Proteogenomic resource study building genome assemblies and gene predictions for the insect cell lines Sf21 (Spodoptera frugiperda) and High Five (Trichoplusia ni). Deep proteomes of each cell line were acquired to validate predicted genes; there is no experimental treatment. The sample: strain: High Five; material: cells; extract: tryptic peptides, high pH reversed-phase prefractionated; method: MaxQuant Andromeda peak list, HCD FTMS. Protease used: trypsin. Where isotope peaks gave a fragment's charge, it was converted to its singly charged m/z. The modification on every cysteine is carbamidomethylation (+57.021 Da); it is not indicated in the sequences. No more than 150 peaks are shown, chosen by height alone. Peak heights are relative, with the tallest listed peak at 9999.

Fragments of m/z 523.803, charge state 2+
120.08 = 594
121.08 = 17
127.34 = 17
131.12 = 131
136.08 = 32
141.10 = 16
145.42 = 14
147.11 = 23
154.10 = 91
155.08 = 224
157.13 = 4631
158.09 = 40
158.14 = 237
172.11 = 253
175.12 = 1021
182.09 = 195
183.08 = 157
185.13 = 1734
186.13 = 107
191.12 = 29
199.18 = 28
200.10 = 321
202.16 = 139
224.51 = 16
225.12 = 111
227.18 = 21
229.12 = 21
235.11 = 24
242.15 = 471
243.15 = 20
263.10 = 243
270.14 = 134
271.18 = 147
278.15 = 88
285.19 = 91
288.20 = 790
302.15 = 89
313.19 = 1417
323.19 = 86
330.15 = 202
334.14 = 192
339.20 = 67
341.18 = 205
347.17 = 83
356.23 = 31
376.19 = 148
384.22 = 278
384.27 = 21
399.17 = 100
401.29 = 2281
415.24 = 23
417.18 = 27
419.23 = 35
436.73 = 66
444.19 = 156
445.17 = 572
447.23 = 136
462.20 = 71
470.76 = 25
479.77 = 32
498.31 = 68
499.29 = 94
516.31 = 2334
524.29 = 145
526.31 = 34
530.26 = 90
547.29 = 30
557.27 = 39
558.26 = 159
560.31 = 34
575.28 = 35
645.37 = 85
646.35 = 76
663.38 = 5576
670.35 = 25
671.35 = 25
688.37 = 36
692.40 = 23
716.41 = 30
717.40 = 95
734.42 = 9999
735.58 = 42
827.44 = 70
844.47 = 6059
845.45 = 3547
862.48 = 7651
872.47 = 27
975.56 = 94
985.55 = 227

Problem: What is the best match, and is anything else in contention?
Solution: ALQAFDLLR
Match probability: 99%

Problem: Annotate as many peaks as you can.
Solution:
m/z 120.08: immonium F
m/z 121.08: immonium F iso1
m/z 157.13: a2
m/z 158.09: y1-NH3
m/z 158.14: a2 iso1
m/z 172.11: int(QA-CO)
m/z 175.12: y1
m/z 185.13: b2
m/z 186.13: b2 iso1
m/z 199.18: int(LL-CO)
m/z 200.10: int(QA)
m/z 227.18: int(LL)
m/z 229.12: int(DL)
m/z 235.11: int(FD-CO)
m/z 242.15: int(LQ)
m/z 243.15: int(LQ) iso1
m/z 263.10: int(FD)
m/z 271.18: y2-NH3
m/z 285.19: a3
m/z 288.20: y2
m/z 313.19: b3
m/z 323.19: y5-H2O(2+)
m/z 334.14: int(AFD)
m/z 347.17: int(QAF)
m/z 356.23: a4
m/z 376.19: int(FDL)
m/z 384.22: b4
m/z 401.29: y3
m/z 447.23: int(AFDL)
m/z 462.20: int(QAFD)
m/z 479.77: y8-NH3(2+)
m/z 498.31: y4-H2O
m/z 499.29: y4-NH3
m/z 516.31: y4
m/z 645.37: y5-H2O
m/z 646.35: y5-NH3
m/z 663.38: y5
m/z 716.41: y6-H2O
m/z 717.40: y6-NH3
m/z 734.42: y6
m/z 844.47: y7-H2O
m/z 845.45: y7-NH3
m/z 862.48: y7
m/z 975.56: y8

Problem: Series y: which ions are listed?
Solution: y1, y2, y3, y4, y5, y6, y7 and y8.

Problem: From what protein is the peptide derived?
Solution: Nucleolar protein 6 (LOC113493779, A0A7E5VH03, Trichoplusia ni), residues 642 to 650.

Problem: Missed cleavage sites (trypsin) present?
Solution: Count: 0.